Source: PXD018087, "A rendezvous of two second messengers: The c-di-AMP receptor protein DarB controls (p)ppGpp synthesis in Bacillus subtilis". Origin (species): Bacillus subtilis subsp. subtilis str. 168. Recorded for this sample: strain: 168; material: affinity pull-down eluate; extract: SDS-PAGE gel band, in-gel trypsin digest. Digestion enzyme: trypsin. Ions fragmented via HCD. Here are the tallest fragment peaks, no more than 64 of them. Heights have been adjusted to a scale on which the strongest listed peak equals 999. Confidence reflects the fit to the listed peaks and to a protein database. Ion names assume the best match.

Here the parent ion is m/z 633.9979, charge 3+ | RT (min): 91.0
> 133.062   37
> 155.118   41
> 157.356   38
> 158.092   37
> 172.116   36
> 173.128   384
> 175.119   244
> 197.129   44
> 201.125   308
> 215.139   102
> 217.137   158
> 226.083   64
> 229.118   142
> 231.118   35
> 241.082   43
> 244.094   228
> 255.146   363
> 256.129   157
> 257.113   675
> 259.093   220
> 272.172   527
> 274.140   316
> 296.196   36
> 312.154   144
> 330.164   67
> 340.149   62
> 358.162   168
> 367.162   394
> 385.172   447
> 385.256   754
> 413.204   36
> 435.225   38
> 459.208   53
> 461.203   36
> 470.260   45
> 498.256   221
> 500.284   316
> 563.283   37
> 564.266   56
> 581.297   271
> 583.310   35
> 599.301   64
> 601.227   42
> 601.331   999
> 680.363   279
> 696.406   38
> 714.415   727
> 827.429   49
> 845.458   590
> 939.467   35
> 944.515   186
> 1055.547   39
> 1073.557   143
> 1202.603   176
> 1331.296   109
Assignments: 158.09 -> y1-17 | 173.13 -> int TV-28 | 175.12 -> y1 | 197.13 -> int IT-18 | 201.13 -> int TV | 215.14 -> int IT | 229.12 -> a2 | 231.12 -> int VM | 241.08 -> int EE-18 | 244.09 -> int DQ | 255.15 -> y2-17 | 257.11 -> b2 | 259.09 -> int EE | 272.17 -> y2 | 312.15 -> int TVE-18 | 330.16 -> int TVE | 340.15 -> int VEE-18 | 358.16 -> int VEE | 367.16 -> b3-18 | 385.17 -> b3 | 385.26 -> y3 | 459.21 -> int TVEE | 470.26 -> a4 | 498.26 -> b4 | 500.28 -> y4 | 581.30 -> b5-18 | 599.30 -> b5 | 601.33 -> y5 | 680.36 -> b6-18 | 696.41 -> y6-18 | 714.42 -> y6 | 845.46 -> y7 | 944.52 -> y8 | 1073.56 -> y9 | 1202.60 -> y10
Putative peptide: [+27.9949]-LDQITVEEVMLTDIPR (probable)
Chemical formula: C82H138N20O29S; Mass error: +3.1 ppm; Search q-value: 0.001; Taxon: Bacillus subtilis; Precursor neutral mass: 1898.972 Da; Residues the ladder does not order: L1-D2